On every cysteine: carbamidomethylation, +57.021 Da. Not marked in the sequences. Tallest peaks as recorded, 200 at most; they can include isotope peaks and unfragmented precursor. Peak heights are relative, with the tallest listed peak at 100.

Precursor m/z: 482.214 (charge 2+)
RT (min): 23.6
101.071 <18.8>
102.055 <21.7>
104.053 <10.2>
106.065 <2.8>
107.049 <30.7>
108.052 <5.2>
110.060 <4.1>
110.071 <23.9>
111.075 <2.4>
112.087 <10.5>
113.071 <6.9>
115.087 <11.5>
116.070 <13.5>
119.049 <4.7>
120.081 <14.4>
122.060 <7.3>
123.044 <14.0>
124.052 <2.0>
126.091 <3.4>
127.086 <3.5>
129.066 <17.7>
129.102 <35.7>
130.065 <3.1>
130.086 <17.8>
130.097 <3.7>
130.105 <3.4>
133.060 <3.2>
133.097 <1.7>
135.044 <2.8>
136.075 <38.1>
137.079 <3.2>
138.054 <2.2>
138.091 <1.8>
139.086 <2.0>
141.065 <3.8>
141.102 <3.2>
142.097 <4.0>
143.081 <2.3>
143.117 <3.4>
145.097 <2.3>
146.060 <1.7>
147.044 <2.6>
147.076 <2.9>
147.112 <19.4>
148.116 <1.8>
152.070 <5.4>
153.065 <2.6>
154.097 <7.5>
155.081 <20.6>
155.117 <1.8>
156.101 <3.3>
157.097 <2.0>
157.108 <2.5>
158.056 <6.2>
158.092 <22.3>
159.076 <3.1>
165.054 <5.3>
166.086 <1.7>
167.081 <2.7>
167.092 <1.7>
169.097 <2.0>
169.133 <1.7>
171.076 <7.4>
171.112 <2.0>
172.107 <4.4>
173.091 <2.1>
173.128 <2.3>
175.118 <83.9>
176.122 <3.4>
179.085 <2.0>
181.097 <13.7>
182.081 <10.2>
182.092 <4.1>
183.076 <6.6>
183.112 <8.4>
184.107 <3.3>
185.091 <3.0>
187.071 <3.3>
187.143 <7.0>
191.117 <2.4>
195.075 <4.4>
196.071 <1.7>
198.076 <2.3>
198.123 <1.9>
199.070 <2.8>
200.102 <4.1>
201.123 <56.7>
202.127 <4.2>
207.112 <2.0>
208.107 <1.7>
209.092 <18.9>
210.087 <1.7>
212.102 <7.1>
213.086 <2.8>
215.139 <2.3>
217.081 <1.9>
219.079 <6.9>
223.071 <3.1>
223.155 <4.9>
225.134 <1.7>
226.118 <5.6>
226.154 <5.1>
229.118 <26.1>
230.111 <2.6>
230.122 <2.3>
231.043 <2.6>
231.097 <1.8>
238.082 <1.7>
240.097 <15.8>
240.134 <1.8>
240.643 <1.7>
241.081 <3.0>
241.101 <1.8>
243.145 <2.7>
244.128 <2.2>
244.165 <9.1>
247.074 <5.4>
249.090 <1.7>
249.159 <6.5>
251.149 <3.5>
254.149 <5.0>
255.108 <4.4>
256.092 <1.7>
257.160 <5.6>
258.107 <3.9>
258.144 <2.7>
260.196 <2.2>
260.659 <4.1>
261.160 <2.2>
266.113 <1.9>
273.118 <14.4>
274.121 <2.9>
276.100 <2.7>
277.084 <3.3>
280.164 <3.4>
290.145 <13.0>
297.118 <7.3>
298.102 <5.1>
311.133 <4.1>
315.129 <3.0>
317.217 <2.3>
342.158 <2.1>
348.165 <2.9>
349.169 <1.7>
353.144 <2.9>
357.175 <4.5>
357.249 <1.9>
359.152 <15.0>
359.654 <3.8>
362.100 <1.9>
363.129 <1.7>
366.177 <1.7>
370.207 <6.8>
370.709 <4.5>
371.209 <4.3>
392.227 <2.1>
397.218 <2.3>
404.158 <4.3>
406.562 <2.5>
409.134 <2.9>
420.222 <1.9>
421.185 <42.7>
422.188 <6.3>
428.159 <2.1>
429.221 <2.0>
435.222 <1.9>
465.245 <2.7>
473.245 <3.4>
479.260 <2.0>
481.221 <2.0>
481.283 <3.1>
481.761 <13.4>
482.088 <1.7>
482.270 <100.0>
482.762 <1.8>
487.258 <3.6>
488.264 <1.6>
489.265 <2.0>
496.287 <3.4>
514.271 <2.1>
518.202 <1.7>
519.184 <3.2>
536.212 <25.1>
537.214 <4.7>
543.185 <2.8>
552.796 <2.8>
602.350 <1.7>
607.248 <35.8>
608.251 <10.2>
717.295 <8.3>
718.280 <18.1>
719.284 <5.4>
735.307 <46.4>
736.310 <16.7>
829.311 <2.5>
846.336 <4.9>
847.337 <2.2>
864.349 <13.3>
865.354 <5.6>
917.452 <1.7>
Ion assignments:
y1 +R	175.118
y2 +D	290.145
y3 +M	421.185
y4 +D	536.212
y5 +A	607.248
y6 +Q	735.307
y7 +E	864.349
b2 +VE	229.118
b3 +Q	357.175
y1-H2O	157.108
y1-NH3	158.092
y2-NH3	273.118
y3-NH3	404.158
y4-H2O	518.202
y4-NH3	519.184
y6-H2O	717.295
y6-NH3	718.280
y6-H2O++	359.152
y7-H2O	846.336
a2	201.123
internal-AD-CO	159.076
internal-QA-CO	172.107
internal-AD	187.071
internal-QA	200.102
internal-DM-CO	219.079
internal-EQ-CO	230.111
internal-EQ-H2O	240.097
internal-DM	247.074
internal-EQ	258.107
internal-QAD	315.129
internal-DMD	362.100
Imm-Q	101.071
Imm-E	102.055
Imm-M	104.053
Imm-R-NH3	112.087
y1 isotope	176.122
a2 isotope	202.127
b2 isotope	230.122
y2-NH3 isotope	274.121
y6-H2O++ isotope	359.654
y3 isotope	422.188
y4 isotope	537.214
y5 isotope	608.251
y6-NH3 isotope	719.284
y6 isotope	736.310
y7-H2O isotope	847.337
y7 isotope	865.354
Candidate: VEQADMDR
Confidence: very high
Close rivals: none
Mods: none
Backbone bonds with an ion: 7 of 7
Measured neutral mass: 962.413 Da

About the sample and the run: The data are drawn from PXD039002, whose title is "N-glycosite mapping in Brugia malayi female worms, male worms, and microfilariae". Source species: Brugia malayi. Digested with trypsin. Instrument and fragmentation method: Q Exactive, HCD.